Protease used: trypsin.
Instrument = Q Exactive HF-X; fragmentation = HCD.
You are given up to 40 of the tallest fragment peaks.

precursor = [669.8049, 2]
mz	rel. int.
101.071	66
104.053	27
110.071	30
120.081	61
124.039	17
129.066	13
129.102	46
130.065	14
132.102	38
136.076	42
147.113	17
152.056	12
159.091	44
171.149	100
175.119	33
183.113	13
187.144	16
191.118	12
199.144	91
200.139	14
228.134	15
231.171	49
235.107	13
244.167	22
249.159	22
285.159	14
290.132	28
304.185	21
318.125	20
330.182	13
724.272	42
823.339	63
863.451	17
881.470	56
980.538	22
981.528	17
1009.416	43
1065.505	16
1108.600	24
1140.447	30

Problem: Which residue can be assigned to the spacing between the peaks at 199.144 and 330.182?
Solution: Between the peaks lies a gap of 131.038, matching methionine (M), for which the residue mass is 131.040.

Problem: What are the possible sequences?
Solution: VVMWVC[Carboxymethyl]NLC[Carboxymethyl]R
Estimated probability: 99%

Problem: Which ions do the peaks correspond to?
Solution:
imm. M: 104.053
imm. W: 159.091
a2: 171.149
y1: 175.119
b2: 199.144
b3: 330.182
y5: 724.272
y6: 823.339
y7: 1009.416
y8: 1140.447

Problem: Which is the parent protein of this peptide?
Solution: Regulating synaptic membrane exocytosis protein 1 (Rims1, Q99NE5, Mus musculus), residues 180 to 189 (other genes whose proteins hold it: 3).

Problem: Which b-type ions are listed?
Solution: b2 and b3.